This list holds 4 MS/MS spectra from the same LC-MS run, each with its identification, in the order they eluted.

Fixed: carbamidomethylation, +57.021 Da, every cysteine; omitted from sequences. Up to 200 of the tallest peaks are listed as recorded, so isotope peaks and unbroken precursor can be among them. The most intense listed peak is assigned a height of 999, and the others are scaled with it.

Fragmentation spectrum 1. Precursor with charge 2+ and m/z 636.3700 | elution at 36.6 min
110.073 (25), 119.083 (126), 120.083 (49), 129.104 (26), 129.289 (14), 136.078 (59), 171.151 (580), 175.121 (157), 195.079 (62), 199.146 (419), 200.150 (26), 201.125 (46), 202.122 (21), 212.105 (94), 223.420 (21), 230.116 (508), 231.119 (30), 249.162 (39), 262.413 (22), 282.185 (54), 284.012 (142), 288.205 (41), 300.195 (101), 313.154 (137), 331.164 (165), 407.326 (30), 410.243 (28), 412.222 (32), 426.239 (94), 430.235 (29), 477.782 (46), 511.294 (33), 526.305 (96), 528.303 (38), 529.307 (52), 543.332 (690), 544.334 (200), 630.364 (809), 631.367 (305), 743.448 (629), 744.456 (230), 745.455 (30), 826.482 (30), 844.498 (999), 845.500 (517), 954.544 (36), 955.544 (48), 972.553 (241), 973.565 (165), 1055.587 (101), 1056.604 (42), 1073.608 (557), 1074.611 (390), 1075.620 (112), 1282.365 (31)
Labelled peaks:
m/z 175.121: y1 +R
m/z 288.205: y2 +I
m/z 543.332: y5 +PGT
m/z 630.364: y6 +S
m/z 743.448: y7 +L
m/z 844.498: y8 +T
m/z 972.553: y9 +Q
m/z 1073.608: y10 +T
m/z 199.146: b2 +VV
m/z 300.195: b3 +T
m/z 529.307: b5 +QT
m/z 826.482: b8 +LSP
m/z 526.305: y5-NH3
m/z 954.544: y9-H2O
m/z 477.782: y9-H2O++
m/z 1055.587: y10-H2O
m/z 528.303: y10-H2O++
m/z 282.185: b3-H2O
m/z 410.243: b4-H2O
m/z 511.294: b5-H2O
m/z 171.151: a2
m/z 201.125: internal-VT
m/z 202.122: internal-TQ-CO
m/z 212.105: internal-TQ-H2O
m/z 230.116: internal-TQ
m/z 313.154: internal-TQT-H2O
m/z 331.164: internal-TQT
m/z 430.235: internal-VTQT
m/z 200.150: b2 13C
m/z 231.119: internal-TQ 13C
m/z 544.334: y5 13C
m/z 631.367: y6 13C
m/z 744.456: y7 13C
m/z 745.455: y7 13C2
m/z 845.500: y8 13C
m/z 973.565: y9 13C
m/z 1074.611: y10 13C
m/z 1075.620: y10 13C2
Best hit: VVTQTLSPGTIR (strong, 90%)
Mods: none
Calculated monoisotopic mass: 1270.7245 Da
Protein's organism: Homo sapiens
Measured neutral mass: 1270.725 Da

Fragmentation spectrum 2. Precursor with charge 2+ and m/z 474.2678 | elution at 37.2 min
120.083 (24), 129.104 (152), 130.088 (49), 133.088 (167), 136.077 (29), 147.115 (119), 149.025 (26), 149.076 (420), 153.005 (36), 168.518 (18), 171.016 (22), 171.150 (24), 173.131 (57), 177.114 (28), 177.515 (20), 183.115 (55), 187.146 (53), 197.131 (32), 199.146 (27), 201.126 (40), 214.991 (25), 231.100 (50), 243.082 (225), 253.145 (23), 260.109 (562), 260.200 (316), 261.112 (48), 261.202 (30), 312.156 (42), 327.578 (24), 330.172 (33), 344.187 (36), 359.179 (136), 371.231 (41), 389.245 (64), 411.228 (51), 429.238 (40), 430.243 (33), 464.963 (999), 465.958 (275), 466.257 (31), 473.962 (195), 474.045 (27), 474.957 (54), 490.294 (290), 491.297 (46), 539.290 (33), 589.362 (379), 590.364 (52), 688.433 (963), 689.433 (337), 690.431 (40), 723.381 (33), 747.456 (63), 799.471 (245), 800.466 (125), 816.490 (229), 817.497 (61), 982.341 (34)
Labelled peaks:
m/z 147.115: y1 +K
m/z 260.200: y2 +L
m/z 389.245: y3 +E
m/z 490.294: y4 +T
m/z 589.362: y5 +V
m/z 688.433: y6 +V
m/z 816.490: y7 +Q
m/z 260.109: b2 +MQ
m/z 359.179: b3 +V
m/z 129.104: y1-H2O
m/z 130.088: y1-NH3
m/z 371.231: y3-H2O
m/z 799.471: y7-NH3
m/z 243.082: b2-NH3
m/z 171.150: internal-VV-CO
m/z 173.131: internal-VT-CO
m/z 183.115: internal-VT-H2O
m/z 199.146: internal-VV
m/z 201.126: internal-VT
m/z 231.100: internal-TE
m/z 312.156: internal-VTE-H2O
m/z 330.172: internal-VTE
m/z 344.187: internal-TEL
m/z 429.238: internal-VVTE
m/z 261.112: b2 13C
m/z 261.202: y2 13C
m/z 491.297: y4 13C
m/z 590.364: y5 13C
m/z 689.433: y6 13C
m/z 690.431: y6 13C2
m/z 817.497: y7 13C
Best hit: MQVVTELK (very strong, 99%)
Mods: none
Calculated monoisotopic mass: 946.5158 Da
Protein's organism: Homo sapiens
Measured neutral mass: 946.521 Da

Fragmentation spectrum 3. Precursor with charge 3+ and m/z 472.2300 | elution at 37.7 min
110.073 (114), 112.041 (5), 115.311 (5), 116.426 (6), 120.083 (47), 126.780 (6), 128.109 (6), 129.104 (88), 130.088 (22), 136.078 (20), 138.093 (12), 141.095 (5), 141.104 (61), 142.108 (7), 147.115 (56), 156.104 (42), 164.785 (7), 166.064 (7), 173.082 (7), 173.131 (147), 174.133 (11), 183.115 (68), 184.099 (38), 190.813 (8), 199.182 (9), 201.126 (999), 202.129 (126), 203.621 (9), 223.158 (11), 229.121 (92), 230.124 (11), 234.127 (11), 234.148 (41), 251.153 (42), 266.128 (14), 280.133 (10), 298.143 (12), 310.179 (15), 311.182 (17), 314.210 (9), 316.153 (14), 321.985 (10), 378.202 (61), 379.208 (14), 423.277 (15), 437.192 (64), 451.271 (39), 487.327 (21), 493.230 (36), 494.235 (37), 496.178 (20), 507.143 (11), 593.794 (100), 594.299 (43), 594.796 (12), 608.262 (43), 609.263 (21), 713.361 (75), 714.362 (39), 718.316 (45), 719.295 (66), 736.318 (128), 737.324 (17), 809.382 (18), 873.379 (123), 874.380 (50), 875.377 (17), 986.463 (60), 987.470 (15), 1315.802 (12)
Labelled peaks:
m/z 147.115: y1 +K
m/z 234.148: y2 +S
m/z 378.202: y4 +GS
m/z 493.230: y5 +D
m/z 608.262: y6 +D
m/z 736.318: y7 +Q
m/z 873.379: y8 +H
m/z 437.192: y8++
m/z 986.463: y9 +L
m/z 593.794: y11++ +SI
m/z 229.121: b2 +DL
m/z 316.153: b3 +S
m/z 129.104: y1-H2O
m/z 130.088: y1-NH3
m/z 719.295: y7-NH3
m/z 298.143: b3-H2O
m/z 201.126: a2
m/z 223.158: internal-LH-CO
m/z 251.153: internal-LH
m/z 266.128: internal-HQ
m/z 314.210: internal-LSI
m/z 451.271: internal-SILH
m/z 110.073: imm H
m/z 202.129: a2 13C
m/z 230.124: b2 13C
m/z 379.208: y4 13C
m/z 594.299: y11++ 13C
m/z 594.796: y11++ 13C2
m/z 609.263: y6 13C
m/z 737.324: y7 13C
m/z 874.380: y8 13C
m/z 875.377: y8 13C2
m/z 987.470: y9 13C
Best hit: DLSILHQDDGSSK (strong, 90%)
Mods: none
Calculated monoisotopic mass: 1413.6736 Da
Protein's organism: Homo sapiens
Measured neutral mass: 1413.668 Da

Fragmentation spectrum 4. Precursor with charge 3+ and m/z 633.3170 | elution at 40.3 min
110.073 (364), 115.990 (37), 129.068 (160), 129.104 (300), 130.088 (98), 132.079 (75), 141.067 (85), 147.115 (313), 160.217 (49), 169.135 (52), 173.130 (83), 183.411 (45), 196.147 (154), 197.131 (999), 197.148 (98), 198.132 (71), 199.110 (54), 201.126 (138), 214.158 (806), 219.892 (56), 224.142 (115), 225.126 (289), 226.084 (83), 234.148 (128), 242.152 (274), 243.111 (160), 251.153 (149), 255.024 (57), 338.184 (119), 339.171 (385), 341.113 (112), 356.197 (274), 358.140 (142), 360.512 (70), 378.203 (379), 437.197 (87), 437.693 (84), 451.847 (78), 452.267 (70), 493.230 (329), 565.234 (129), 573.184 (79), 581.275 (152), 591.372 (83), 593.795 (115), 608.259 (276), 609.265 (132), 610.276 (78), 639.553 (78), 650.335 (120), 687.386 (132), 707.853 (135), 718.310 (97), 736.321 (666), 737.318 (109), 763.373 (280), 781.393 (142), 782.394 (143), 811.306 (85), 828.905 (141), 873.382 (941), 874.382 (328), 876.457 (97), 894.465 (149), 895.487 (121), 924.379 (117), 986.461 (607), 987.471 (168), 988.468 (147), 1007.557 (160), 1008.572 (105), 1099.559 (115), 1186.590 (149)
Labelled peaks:
m/z 147.115: y1 +K
m/z 234.148: y2 +S
m/z 378.203: y4 +GS
m/z 493.230: y5 +D
m/z 608.259: y6 +D
m/z 736.321: y7 +Q
m/z 873.382: y8 +H
m/z 437.197: y8++
m/z 986.461: y9 +L
m/z 1099.559: y10 +I
m/z 1186.590: y11 +S
m/z 593.795: y11++
m/z 650.335: y12++ +L
m/z 707.853: y13++ +D
m/z 828.905: y15++ +NQ
m/z 242.152: b2 +QL
m/z 356.197: b3 +N
m/z 129.104: y1-H2O
m/z 130.088: y1-NH3
m/z 718.310: y7-H2O
m/z 763.373: y14-NH3++
m/z 224.142: b2-H2O
m/z 225.126: b2-NH3
m/z 338.184: b3-H2O
m/z 339.171: b3-NH3
m/z 581.275: b5-H2O
m/z 781.393: b7-H2O
m/z 1007.557: b9-H2O
m/z 214.158: a2
m/z 173.130: internal-LS-CO
m/z 201.126: internal-LS
m/z 243.111: internal-NQ
m/z 251.153: internal-LH
m/z 358.140: internal-NQD
m/z 110.073: imm H
m/z 609.265: y6 13C
m/z 737.318: y7 13C
m/z 782.394: b7-H2O 13C
m/z 874.382: y8 13C
m/z 987.471: y9 13C
m/z 988.468: y9 13C2
Best hit: QLNQDLSILHQDDGSSK (very strong, 99%)
Mods: none
Calculated monoisotopic mass: 1896.9177 Da
Protein's organism: Homo sapiens
Measured neutral mass: 1896.929 Da

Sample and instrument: The sample comes from Homo sapiens. For these spectra the fragmentation method was HCD.